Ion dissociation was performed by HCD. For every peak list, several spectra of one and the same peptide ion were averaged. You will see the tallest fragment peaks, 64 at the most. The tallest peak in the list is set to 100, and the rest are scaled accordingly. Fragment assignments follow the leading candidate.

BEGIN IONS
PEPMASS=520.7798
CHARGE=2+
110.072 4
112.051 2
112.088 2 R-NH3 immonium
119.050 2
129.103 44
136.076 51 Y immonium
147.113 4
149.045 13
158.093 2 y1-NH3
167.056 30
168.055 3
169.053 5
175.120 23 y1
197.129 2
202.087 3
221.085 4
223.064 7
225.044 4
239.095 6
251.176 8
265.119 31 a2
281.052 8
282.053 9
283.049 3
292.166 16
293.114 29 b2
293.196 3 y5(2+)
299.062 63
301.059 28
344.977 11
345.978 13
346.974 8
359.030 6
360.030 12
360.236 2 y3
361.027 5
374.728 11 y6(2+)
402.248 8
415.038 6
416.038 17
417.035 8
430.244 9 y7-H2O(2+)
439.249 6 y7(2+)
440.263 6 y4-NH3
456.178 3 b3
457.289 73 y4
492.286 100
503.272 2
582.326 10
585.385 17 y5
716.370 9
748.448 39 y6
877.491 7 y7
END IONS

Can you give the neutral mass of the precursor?
Computed: 1039.545 Da. Method: (m/z − 1.00728) × 2.

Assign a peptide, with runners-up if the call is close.
  YEYKPGKR - 0.99

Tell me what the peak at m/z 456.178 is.
mz=456.178; ion=b3; description=the first 3 residues (YEY), charge 1+

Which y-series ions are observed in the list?
y1, y3, y4, y5, y6 and y7.

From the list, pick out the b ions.
b2 and b3.